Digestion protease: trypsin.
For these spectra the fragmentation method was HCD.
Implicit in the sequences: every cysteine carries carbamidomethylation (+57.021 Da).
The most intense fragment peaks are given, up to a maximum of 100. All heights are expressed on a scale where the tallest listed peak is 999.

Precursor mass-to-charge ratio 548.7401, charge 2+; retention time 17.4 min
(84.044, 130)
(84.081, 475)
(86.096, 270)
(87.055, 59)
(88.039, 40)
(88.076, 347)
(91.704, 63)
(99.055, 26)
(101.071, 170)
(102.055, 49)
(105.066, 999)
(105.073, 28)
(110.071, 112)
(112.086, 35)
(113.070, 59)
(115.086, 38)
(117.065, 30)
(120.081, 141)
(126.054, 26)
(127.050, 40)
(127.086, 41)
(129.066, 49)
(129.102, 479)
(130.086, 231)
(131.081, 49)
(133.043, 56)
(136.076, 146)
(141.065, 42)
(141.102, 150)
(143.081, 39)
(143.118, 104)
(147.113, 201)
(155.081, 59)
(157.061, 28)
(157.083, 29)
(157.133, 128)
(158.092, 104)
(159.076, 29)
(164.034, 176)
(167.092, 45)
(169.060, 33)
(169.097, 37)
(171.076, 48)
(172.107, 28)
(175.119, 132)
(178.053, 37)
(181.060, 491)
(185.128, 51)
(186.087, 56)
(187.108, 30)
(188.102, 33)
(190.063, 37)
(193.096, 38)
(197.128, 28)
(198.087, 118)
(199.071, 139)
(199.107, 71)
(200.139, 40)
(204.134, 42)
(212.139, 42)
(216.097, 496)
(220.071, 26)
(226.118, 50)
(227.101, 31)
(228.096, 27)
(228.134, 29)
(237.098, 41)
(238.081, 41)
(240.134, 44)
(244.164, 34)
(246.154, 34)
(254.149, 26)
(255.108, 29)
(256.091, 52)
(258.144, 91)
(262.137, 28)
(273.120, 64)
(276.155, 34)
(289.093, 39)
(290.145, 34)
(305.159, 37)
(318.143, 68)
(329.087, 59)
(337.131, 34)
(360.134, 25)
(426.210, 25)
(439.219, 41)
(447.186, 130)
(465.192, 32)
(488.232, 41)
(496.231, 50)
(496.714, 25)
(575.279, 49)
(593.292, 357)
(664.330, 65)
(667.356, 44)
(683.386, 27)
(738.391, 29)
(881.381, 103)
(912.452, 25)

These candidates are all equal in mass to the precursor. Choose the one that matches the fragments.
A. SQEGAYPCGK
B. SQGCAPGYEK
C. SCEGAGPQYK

SQGCAPGYEK, labeled B. Matches among the b and y ions: 4 for A, 8 for B and 1 for C.

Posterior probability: 99%
Annotated peaks:
imm. E-H2O 84.044
imm. K-NH3 84.081
imm. Q 101.071
imm. E 102.055
y1-H2O+ 129.102
y1-NH3+ 130.086
imm. C(cam) 133.043
imm. Y 136.076
y1+ 147.113
a2+ 188.102
b2-H2O+ 198.087
b2-NH3+ 199.071
b2+ 216.097
int. APG 226.118
b3-H2O+ 255.108
b3-NH3+ 256.091
y2-H2O+ 258.144
b3+ 273.120
y2+ 276.155
int. PGY 318.143
y3+ 439.219
int. PGYE 447.186
y9-NH3++ 496.714
y5-H2O+ 575.279
y5+ 593.292
y6+ 664.330
y8+ 881.381